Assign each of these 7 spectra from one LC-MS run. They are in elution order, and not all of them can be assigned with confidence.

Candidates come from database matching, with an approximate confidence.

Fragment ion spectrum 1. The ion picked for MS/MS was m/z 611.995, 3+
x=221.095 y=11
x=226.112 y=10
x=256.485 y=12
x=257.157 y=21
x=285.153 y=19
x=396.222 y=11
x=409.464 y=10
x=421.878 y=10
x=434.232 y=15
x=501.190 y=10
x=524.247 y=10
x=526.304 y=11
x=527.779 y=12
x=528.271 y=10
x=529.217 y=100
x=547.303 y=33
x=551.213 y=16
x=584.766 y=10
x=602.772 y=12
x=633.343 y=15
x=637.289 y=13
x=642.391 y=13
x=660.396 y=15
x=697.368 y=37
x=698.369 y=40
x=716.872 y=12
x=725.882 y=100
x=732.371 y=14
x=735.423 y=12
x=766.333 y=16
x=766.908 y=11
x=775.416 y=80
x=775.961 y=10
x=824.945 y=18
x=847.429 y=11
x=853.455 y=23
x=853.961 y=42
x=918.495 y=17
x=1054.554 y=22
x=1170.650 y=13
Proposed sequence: no reliable match

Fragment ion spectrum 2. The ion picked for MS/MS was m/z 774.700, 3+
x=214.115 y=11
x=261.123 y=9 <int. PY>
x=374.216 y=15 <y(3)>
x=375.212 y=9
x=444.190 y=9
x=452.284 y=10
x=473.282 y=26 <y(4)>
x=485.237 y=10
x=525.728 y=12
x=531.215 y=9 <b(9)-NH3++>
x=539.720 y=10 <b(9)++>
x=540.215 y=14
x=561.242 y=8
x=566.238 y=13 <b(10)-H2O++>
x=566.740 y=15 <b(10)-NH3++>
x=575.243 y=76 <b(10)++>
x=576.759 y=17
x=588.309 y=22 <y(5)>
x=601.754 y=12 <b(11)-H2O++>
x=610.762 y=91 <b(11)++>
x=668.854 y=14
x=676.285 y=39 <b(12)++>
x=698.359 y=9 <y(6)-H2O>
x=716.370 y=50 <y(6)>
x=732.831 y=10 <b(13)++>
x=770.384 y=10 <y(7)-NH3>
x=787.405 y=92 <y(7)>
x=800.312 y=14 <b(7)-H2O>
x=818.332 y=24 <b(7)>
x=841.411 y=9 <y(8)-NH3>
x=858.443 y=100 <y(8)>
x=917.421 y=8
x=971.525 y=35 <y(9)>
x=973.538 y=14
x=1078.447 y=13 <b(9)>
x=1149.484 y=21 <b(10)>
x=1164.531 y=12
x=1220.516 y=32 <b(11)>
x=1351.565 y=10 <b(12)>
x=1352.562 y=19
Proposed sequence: (cam)-ADRDESSPYAAMLAAQDVAQR - 30% or ADRD(cam)ESSPYAAMLAAQDVAQR - 10% or AD(cam)RDESSPYAAMLAAQDVAQR - 10% or ADRDE(cam)SSPYAAMLAAQDVAQR - 10% or anything else - 40%

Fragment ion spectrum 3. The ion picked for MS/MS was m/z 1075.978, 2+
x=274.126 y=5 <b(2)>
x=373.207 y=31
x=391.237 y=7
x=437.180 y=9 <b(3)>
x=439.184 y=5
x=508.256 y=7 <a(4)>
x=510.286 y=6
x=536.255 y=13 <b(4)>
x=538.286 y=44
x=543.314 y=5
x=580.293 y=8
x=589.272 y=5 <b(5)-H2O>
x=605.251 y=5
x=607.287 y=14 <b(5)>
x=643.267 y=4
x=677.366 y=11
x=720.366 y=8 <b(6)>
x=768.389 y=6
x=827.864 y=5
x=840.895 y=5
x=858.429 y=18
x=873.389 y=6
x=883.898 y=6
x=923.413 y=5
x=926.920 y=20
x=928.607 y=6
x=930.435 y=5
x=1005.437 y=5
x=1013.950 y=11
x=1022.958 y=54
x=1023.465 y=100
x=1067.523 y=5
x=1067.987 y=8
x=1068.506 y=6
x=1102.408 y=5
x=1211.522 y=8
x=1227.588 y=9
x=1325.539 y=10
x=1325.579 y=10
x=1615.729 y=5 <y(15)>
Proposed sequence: LC(cam)YVALDFEQEMAMVASSS - 75% or anything else - 25%

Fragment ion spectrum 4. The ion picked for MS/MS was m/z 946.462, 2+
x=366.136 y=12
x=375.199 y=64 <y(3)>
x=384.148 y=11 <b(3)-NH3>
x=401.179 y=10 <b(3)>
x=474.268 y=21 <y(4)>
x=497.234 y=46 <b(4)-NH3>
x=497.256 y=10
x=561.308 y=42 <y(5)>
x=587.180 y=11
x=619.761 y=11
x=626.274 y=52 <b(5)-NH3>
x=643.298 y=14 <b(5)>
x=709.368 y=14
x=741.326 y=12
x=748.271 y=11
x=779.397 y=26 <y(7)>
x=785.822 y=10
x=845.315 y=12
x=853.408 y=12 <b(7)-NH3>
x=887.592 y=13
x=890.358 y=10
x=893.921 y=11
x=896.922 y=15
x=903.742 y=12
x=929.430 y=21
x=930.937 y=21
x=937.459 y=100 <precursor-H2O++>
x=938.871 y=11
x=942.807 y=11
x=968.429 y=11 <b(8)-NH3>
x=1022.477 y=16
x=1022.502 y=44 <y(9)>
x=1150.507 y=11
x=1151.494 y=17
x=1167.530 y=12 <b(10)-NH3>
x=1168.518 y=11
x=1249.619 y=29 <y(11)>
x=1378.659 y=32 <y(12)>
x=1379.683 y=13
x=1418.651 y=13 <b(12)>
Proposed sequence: (cam)-QTNLENLDQAFSVAER - 35% or anything else - 65%

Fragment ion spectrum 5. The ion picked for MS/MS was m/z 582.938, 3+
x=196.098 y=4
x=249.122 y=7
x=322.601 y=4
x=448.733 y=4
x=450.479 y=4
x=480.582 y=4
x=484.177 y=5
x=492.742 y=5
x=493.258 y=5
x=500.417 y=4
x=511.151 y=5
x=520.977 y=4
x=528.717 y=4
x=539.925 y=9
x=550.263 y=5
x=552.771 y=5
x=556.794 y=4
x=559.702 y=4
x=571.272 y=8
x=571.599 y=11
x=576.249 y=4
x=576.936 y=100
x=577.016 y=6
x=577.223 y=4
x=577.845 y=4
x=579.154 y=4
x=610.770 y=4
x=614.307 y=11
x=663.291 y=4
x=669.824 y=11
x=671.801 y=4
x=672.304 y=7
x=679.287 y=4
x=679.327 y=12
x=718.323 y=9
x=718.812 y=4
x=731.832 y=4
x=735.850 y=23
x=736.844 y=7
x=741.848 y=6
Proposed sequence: unidentified

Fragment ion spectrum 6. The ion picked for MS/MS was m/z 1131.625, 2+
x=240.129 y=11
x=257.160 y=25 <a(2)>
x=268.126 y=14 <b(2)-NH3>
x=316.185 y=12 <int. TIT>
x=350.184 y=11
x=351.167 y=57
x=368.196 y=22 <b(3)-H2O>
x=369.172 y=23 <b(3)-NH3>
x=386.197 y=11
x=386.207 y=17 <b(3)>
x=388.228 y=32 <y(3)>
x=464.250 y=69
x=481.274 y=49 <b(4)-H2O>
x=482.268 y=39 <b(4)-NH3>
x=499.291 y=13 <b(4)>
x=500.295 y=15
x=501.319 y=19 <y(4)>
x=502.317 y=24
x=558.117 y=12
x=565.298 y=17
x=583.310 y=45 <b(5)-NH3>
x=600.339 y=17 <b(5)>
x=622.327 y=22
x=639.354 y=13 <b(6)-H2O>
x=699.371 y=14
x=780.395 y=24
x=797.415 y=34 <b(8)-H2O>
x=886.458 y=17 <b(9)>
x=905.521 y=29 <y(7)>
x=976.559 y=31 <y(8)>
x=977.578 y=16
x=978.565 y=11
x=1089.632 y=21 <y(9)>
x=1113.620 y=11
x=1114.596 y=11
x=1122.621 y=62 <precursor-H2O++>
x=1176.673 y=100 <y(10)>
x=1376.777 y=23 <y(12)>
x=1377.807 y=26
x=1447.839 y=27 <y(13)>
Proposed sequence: (cam)-QVTITGSAASISLAQYLINVR - 75% or anything else - 25%

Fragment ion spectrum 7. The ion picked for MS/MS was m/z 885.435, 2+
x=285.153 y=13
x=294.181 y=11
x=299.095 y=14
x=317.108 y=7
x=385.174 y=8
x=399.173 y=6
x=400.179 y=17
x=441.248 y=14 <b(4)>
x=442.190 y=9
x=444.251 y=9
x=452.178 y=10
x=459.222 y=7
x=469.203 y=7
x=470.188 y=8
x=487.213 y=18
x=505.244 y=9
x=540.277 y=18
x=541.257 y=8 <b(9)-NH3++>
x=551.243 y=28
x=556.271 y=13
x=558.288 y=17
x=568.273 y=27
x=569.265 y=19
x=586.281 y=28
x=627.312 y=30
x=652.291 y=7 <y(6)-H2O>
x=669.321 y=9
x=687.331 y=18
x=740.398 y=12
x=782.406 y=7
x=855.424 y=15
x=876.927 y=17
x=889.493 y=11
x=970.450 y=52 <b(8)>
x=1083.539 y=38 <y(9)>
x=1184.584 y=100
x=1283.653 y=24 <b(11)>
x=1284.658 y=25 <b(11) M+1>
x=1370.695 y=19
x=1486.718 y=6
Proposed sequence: IQAQEDREKGQMPHT via the M+2 peak - 50% or anything else - 50%

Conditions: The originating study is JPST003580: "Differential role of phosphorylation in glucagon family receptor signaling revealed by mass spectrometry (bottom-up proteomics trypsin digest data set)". The sample material stems from Homo sapiens. FreeStyle 293-F lysates; anti-FLAG (or streptavidin) enrichment on AssayMap Bravo; reduction, alkylation, trypsin/Lys-C digest; nanoElute C18 80 min gradient on timsTOF Pro, DDA-PASEF and DIA-PASEF; Mascot search and Skyline quantification. The sample: strain: FreeStyle 293-F; material: cells; treatment: biotinylated GCGR antagonist; dose: 1 µM; time: 10 min. The peptides result from digestion with trypsin.